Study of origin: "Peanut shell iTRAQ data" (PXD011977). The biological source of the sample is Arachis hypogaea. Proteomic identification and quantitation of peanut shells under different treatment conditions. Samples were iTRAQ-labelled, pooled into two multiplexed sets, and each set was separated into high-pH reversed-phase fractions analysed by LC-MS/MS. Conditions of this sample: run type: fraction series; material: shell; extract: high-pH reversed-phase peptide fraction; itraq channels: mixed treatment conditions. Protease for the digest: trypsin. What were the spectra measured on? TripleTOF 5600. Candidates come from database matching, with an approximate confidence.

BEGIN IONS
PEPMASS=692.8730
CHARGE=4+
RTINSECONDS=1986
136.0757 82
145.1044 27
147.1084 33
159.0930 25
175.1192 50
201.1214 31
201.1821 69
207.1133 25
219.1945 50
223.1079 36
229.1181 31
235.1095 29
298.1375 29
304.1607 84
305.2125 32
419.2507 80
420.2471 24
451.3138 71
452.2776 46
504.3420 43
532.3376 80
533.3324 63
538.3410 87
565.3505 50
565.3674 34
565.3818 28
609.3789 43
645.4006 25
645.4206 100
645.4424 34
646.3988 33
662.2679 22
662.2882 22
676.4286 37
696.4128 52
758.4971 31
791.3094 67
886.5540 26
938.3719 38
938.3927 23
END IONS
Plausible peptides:
1) [+304.2054]-FLLTSTSEVYGDPLQHPQK[+304.2054]	0.60
2) something unlisted	0.40
Fragment matches: 136.08 -> Y immonium, 305.21 -> intact tag, 451.31 -> y1, 452.28 -> b1, 565.37 -> b2, 676.43 -> y3